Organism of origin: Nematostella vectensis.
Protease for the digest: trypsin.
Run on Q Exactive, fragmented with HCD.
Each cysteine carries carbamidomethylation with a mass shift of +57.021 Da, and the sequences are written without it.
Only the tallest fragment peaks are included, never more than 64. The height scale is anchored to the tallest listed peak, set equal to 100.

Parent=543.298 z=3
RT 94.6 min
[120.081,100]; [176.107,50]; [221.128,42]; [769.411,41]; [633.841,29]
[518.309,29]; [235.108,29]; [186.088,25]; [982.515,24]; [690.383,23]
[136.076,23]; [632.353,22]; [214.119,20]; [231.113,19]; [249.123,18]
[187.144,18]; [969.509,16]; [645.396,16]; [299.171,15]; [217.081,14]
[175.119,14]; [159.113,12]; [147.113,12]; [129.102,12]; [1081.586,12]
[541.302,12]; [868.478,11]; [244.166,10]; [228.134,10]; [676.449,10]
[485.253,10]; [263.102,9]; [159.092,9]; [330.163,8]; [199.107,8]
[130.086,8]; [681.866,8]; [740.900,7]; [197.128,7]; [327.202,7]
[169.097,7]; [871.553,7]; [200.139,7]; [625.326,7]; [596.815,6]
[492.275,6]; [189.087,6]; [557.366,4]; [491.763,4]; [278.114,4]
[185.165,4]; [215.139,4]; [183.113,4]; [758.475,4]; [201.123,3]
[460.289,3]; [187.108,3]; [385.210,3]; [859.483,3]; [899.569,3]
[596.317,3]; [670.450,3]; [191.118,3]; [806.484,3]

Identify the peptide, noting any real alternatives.
FTLGQVNVHNPFVR - 0.99

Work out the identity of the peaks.
120.081,immonium F
175.119,y1+
186.088,internal-GQ
187.144,internal-TL-CO
197.128,internal-TL-H2O
200.139,internal-QV-CO
214.119,internal-VN
215.139,internal-TL
221.128,a2+
228.134,internal-QV
231.113,b2-H2O+
249.123,b2+
299.171,internal-LGQ
385.210,y6++
491.763,y8++
518.309,y4+
541.302,y9++
596.815,y10-NH3++
625.326,y11-NH3++
632.353,y5+
633.841,y11++
681.866,y12-NH3++
690.383,y12++
740.900,y13++
769.411,y6+
868.478,y7+
982.515,y8+
1081.586,y9+

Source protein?
Vitellogenin (NEMVEDRAFT_v1g205229, A7S177), residues 965 to 978.

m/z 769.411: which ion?
At m/z 769.411: y6+, corresponding to the last 6 residues (HNPFVR), charge 1+.

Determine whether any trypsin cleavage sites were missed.
No missed sites.

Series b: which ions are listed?
b2.